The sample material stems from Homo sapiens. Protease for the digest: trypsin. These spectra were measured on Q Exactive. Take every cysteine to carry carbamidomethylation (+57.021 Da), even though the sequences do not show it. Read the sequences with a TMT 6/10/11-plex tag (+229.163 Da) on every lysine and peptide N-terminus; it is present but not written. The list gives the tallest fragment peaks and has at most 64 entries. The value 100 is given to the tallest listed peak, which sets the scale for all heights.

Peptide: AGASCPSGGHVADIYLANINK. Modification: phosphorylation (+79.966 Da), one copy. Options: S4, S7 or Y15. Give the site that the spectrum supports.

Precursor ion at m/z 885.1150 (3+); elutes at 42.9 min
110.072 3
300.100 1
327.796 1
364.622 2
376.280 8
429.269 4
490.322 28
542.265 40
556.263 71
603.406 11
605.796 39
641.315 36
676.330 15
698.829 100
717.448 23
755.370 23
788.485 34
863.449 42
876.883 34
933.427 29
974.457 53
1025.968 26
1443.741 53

Modification site Y15, peptide AGASCPSGGHVADIY(ph)LANINK. Localization to Y15 is in line with b10^2 at 556.263, b13^2 at 698.829 and b9 at 974.457; localization to S7 is not. Agreement with b10^2 at 556.263, b13^2 at 698.829 and b9 at 974.457 is found for Y15 but not for S4.

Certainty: confident, 99%
Fragment matches:
immonium H	110.07
y1	376.28
b3	429.27
y2	490.32
b10^2	556.26
y3	603.41
b11^2	605.80
b12^2	641.32
b5	676.33
b13^2	698.83
y4	717.45
b14^2	755.37
y5	788.49
b15^2	876.88
b16^2	933.43
b9	974.46
b18^2	1025.97
y10	1443.74